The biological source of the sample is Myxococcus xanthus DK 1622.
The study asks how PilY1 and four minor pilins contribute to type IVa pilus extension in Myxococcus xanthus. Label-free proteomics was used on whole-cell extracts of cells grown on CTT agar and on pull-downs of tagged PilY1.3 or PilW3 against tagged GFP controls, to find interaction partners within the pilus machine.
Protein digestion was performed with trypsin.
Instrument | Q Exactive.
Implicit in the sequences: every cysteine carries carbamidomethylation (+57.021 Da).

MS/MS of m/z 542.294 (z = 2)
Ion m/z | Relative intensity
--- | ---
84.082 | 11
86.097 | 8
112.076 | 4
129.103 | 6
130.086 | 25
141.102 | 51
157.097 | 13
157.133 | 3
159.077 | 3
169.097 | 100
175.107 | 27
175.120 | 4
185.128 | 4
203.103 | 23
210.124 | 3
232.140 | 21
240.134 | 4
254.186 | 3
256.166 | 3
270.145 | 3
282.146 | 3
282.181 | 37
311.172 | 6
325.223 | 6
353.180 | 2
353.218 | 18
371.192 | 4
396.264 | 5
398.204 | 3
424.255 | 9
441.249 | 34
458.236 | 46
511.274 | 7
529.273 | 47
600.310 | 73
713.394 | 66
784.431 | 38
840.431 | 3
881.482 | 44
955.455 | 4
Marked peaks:
175.120  y(1)
232.140  y(2)
458.236  y(4)
529.273  y(5)
600.310  y(6)
713.394  y(7)
784.431  y(8)
881.482  y(9)
441.249  y(9)^2+
203.103  b(2)
371.192  b(4)
282.146  b(3)-H2O
353.180  b(4)-H2O
175.107  a(2)
141.102  int PA-CO
157.133  int AL-CO
169.097  int PA
185.128  int AL
240.134  int AAP
256.166  int ALA
270.145  int TPA
282.181  int PAL
353.218  int PALA
424.255  int PALAA
86.097  immonium L/I
Possible peptides:
* TTPALAAPEGR (confidence 0.99)
Molecular formula: C46H78N14O16; Theoretical neutral mass: 1082.5720 Da; Matched intensity: 87%; Backbone bonds with an ion: 8 of 10; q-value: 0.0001; Taxon: Myxococcus xanthus; Measured neutral mass: 1082.573 Da; Residues whose order the peaks leave open: P8-E9